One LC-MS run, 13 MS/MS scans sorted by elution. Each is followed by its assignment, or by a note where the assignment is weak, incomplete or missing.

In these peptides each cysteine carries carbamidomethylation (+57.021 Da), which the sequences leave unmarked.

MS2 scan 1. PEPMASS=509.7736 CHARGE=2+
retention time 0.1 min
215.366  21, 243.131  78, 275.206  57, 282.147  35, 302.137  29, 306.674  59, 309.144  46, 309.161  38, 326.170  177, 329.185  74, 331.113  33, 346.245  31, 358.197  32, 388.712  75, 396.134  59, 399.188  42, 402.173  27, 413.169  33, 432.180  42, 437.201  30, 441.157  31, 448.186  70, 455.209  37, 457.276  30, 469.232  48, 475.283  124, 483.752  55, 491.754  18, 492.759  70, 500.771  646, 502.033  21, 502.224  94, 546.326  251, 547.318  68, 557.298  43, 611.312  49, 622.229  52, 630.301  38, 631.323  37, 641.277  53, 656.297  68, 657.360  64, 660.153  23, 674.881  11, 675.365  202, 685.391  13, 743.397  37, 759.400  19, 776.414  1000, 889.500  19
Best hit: ELTEAEAKK
ID confidence: 0.99
Formula: C43H75N11O17
Calculated monoisotopic mass: 1017.5342 Da
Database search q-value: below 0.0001
Fragment assignments:
243.131  b2
275.206  y2
326.170  b3-H2O
329.185  y6-H2O²⁺
346.245  y3
388.712  y7²⁺
455.209  b4-H2O
457.276  y4-H2O
475.283  y4
500.771  p-H2O²⁺
546.326  y5
657.360  y6-H2O
675.365  y6
759.400  y7-NH3
776.414  y7
889.500  y8

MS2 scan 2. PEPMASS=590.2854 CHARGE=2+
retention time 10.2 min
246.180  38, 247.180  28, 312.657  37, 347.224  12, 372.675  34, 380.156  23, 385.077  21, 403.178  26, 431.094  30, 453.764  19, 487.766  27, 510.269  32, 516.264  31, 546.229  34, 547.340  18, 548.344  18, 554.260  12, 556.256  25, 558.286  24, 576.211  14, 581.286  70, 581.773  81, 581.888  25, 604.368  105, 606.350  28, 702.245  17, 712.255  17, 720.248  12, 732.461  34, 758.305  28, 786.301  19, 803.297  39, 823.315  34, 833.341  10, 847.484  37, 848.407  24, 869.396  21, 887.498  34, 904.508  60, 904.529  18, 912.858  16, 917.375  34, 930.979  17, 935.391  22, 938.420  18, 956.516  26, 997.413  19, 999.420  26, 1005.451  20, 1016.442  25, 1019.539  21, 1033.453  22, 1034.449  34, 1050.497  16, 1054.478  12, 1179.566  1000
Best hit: not identified

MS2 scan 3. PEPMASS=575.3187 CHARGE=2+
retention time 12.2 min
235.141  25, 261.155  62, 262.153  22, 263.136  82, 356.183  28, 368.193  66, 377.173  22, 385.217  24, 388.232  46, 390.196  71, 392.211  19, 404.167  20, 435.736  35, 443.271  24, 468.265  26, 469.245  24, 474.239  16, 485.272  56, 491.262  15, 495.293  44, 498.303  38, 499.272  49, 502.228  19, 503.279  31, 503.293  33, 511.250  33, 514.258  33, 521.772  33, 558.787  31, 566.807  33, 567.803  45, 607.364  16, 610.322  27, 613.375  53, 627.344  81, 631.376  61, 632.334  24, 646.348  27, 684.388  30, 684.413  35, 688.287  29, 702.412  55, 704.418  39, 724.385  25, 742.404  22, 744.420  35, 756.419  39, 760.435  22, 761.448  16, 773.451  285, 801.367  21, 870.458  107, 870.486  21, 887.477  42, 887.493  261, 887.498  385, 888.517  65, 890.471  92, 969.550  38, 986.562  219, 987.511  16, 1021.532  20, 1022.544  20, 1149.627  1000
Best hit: YVNAAKIENK
ID confidence: 0.99
Formula: C51H84N14O16
Calculated monoisotopic mass: 1148.6190 Da
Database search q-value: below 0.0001
Fragment assignments:
235.141  a2
261.155  y2
263.136  b2
385.217  NAAK internal
390.196  y3
435.736  y8-NH3²⁺
485.272  y4-H2O
502.228  b5-NH3
503.279  y4
566.807  p-NH3²⁺
631.376  y5
702.412  y6
756.419  y7-NH3
760.435  b7
773.451  y7
887.493  y8
986.562  y9
1149.627  p

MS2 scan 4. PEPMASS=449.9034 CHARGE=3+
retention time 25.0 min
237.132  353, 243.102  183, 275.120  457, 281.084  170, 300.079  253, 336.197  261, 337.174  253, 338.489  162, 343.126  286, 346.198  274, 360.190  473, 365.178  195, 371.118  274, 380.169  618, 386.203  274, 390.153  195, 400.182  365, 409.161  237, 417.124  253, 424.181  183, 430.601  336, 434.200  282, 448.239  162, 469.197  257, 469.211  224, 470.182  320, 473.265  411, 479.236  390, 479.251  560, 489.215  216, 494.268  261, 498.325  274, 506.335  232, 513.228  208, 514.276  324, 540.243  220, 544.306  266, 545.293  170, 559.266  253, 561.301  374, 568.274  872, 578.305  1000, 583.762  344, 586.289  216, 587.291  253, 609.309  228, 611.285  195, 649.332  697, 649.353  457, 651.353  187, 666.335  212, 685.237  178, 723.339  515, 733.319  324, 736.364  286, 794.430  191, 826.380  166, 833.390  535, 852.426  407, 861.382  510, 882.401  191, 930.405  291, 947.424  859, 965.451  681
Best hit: IVAVDNSAVVHHS
ID confidence: 0.99
Formula: C58H94N18O19
Calculated monoisotopic mass: 1346.6943 Da
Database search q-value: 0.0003
Fragment assignments:
380.169  y3
400.182  AVDN internal
473.265  VVHH internal
479.236  y4
544.306  b11-H2O²⁺
559.266  y11-H2O²⁺
568.274  y11²⁺
578.305  y5
609.309  y12-NH3²⁺
649.332  y6
736.364  y7
833.390  y8-NH3
947.424  y9-H2O
965.451  y9

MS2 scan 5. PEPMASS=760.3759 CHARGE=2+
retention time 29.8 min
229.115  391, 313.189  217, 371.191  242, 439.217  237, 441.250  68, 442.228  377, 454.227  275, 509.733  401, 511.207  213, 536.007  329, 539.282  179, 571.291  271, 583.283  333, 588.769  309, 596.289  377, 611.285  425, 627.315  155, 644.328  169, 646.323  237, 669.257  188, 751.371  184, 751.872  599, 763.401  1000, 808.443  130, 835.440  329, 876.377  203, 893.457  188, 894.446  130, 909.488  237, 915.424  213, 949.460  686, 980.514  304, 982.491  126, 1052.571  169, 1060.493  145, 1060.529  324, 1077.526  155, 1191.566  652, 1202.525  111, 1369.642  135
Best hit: no confident match
Part of the spectrum fits: VEVNQGEPQVEYK (2+, m/z 759.87): y3 439.217, b4 442.228, y6 763.401, y8 949.460, y9 1077.526, y10 1191.566

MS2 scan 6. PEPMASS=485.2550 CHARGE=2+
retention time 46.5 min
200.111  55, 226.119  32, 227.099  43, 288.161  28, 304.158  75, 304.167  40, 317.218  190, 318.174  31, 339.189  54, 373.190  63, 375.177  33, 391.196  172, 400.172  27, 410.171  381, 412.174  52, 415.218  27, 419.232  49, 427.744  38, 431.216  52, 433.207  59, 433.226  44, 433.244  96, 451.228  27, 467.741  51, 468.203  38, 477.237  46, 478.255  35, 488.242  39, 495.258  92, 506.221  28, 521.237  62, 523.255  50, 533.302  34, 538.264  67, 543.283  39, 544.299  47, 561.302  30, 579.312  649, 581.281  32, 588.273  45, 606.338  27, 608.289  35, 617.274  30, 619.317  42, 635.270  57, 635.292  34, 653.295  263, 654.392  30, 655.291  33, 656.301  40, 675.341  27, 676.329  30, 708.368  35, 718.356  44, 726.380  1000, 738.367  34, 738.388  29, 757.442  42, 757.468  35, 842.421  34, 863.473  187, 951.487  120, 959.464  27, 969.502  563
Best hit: DKFFDIGK
ID confidence: 0.99
Formula: C46H68N10O13
Calculated monoisotopic mass: 968.4967 Da
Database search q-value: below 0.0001
Fragment assignments:
226.119  b2-H2O
227.099  b2-NH3
317.218  y3
373.190  b3-H2O
375.177  b6-NH3²⁺
391.196  b3
410.171  FFD internal
415.218  y4-NH3
419.232  y7-NH3²⁺
427.744  y7²⁺
433.207  FDIG internal
521.237  b4-NH3
523.255  FFDI internal
538.264  b4
561.302  y5-H2O
579.312  y5
653.295  b5
708.368  y6-H2O
726.380  y6
969.502  p

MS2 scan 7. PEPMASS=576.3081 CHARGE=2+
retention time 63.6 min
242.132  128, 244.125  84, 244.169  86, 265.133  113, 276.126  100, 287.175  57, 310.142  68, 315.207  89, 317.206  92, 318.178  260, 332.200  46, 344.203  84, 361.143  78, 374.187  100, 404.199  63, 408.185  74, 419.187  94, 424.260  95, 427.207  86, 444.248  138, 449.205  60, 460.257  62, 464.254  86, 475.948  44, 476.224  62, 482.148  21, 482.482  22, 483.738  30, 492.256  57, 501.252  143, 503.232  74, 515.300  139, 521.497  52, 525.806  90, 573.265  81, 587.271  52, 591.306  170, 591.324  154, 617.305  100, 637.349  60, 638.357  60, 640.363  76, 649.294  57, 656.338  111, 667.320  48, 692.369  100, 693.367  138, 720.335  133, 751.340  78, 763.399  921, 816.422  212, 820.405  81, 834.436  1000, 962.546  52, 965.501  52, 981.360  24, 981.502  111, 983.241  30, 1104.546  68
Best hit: GIFAATFEAPK
ID confidence: 0.99
Formula: C55H82N12O15
Calculated monoisotopic mass: 1150.6023 Da
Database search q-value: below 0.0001
Fragment assignments:
244.169  y2
315.207  y3
318.178  b3
332.200  IFA internal
444.248  y4
449.205  ATFE internal
460.257  b5
591.306  y5
692.369  y6
763.399  y7
816.422  y8-H2O
834.436  y8
981.502  y9

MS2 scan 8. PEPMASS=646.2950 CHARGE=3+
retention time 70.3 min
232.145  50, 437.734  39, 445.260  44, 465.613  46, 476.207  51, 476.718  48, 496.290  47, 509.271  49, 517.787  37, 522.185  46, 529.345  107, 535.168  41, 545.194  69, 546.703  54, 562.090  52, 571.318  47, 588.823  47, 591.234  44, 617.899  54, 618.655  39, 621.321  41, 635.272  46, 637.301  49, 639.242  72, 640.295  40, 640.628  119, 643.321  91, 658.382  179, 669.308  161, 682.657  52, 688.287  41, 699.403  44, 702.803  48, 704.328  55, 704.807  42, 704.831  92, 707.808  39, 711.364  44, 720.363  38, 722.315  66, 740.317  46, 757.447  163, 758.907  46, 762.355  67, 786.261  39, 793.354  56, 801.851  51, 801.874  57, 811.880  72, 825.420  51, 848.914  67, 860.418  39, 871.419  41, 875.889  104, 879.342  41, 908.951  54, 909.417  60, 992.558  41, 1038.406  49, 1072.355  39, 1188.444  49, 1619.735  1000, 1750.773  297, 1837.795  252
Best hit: VSMPDIDIDFDDEGRGR
ID confidence: 0.99
Formula: C80H125N23O31S
Calculated monoisotopic mass: 1935.8633 Da
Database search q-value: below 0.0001
Fragment assignments:
232.145  y2
445.260  y4
640.295  p-H2O³⁺
640.628  p-NH3³⁺
643.321  b6
669.308  PDIDID internal
704.328  y12²⁺
704.831  y12²⁺ iso1
740.317  b7-H2O
801.851  y14-NH3²⁺
871.419  b8
875.889  y15²⁺
1619.735  y14
1750.773  y15
1837.795  y16

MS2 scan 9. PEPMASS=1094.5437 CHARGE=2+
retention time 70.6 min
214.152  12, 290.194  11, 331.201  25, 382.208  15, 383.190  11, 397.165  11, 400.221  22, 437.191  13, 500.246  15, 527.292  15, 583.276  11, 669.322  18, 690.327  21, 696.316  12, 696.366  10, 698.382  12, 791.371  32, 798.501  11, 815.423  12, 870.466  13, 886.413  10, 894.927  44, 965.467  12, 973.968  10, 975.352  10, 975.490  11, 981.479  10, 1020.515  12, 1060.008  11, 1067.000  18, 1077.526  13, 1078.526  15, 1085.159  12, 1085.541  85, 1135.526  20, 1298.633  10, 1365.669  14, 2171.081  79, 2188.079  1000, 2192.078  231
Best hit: QIGTPSEINLNMVTEETSPK
ID confidence: 0.90
Formula: C92H154N24O35S
Calculated monoisotopic mass: 2187.0729 Da
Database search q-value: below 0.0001
Fragment assignments:
214.152  a2
331.201  y3
382.208  b4-H2O
383.190  b4-NH3
400.221  b4
690.327  y6
696.316  b7-NH3
791.371  y7
886.413  y16-NH3²⁺
894.927  y16²⁺
965.467  y18-NH3²⁺
973.968  y18²⁺
1085.541  p-H2O²⁺
1135.526  y10
1298.633  b12
2188.079  p

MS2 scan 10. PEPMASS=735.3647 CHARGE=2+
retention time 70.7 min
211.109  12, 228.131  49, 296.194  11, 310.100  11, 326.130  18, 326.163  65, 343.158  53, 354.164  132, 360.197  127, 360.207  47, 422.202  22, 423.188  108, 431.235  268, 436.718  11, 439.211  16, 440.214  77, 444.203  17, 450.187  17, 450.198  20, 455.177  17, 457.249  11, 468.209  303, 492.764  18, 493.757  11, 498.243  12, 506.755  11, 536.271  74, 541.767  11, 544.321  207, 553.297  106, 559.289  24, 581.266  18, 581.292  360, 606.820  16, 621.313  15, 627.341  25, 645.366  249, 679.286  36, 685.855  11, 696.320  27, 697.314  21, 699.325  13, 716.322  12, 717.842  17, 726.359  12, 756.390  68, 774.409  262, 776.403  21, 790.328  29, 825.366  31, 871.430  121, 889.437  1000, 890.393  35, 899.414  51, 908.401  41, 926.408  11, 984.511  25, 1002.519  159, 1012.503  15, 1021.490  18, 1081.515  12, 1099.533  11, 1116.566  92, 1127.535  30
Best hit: unidentified

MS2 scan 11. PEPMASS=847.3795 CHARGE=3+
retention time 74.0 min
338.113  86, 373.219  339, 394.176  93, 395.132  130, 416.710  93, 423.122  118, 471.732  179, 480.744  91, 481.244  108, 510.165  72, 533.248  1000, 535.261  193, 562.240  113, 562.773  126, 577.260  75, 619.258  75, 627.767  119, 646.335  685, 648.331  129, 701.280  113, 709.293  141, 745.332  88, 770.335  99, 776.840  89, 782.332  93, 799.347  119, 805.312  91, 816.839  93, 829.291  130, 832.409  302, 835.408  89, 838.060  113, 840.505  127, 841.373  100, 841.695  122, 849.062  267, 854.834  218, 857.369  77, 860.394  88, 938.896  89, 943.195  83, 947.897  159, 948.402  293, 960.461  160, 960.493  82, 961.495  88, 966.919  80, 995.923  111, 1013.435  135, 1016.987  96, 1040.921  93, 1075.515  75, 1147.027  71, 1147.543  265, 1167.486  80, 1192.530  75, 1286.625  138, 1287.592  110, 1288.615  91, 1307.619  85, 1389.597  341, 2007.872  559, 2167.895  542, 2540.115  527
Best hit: SCFDNRPYVDYYQWLCPTR
ID confidence: 0.99
Formula: C114H158N30O33S2
Calculated monoisotopic mass: 2539.1049 Da
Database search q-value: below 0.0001
Fragment assignments:
373.219  y3
395.132  b3
416.710  y6²⁺
471.732  y7-H2O²⁺
480.744  y7²⁺
481.244  y7²⁺ iso1
510.165  b4
533.248  y4
619.258  b10-NH3²⁺
627.767  b10²⁺
646.335  y5
709.293  b11²⁺
832.409  y6
841.373  p-H2O³⁺
841.695  p-NH3³⁺
938.896  b14-H2O²⁺
947.897  b14²⁺
948.402  b14²⁺ iso1
960.461  y7
995.923  b15-NH3²⁺
1147.027  y17²⁺
2007.872  b15
2167.895  b16
2540.115  p

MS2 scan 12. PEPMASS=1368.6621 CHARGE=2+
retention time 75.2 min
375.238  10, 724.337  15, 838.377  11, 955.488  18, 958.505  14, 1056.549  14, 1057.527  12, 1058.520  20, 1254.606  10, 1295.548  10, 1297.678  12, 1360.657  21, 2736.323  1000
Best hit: LDFGGAYNSTAENVLQTPYTVANYK
ID confidence: 0.90
Formula: C123H182N30O41
Calculated monoisotopic mass: 2735.3079 Da
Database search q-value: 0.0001
Fragment assignments:
724.337  b7
838.377  b8
955.488  y8
1056.549  y9
1254.606  y23²⁺
1297.678  y11
2736.323  p

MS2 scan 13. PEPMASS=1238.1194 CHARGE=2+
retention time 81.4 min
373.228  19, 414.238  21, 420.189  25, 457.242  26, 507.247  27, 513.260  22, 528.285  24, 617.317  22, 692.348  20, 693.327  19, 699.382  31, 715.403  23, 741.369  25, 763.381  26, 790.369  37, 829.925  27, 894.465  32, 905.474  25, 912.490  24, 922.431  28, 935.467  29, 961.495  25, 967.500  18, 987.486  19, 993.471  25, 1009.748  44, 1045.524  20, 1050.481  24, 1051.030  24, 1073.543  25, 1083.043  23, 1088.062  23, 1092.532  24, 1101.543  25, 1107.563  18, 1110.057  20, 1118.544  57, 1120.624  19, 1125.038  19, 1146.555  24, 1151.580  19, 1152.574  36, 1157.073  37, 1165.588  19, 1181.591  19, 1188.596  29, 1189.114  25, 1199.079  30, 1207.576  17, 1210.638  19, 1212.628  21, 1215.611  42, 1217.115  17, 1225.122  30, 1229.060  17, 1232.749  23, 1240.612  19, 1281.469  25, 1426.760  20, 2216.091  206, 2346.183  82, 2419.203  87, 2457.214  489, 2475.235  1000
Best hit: unknown

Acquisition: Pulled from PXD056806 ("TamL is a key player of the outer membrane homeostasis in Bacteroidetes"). Sample from Flavobacterium johnsoniae. Protease: trypsin. Acquisition instrument: timsTOF Pro.